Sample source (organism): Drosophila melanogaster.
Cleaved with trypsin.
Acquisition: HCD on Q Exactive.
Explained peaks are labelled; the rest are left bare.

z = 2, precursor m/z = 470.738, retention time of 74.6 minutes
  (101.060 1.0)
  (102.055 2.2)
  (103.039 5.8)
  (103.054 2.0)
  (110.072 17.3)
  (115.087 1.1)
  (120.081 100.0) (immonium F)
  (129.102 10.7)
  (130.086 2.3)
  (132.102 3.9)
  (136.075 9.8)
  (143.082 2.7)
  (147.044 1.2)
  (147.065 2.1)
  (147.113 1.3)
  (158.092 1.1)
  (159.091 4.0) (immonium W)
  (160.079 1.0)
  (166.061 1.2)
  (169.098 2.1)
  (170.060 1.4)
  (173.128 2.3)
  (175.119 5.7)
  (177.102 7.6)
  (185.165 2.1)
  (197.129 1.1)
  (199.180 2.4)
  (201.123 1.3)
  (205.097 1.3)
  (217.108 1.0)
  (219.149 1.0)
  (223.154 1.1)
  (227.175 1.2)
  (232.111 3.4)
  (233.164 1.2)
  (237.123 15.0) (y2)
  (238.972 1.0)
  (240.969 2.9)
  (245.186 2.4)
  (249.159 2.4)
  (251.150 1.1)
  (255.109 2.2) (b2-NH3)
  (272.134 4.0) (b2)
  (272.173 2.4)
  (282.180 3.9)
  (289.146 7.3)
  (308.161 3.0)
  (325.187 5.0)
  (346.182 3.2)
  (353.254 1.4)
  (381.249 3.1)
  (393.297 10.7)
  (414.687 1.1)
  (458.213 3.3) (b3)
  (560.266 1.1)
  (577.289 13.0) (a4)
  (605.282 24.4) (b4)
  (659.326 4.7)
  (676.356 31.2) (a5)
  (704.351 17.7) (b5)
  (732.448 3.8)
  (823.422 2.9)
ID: RDWFVFA
Confidence: 0.75
Other contenders: nothing close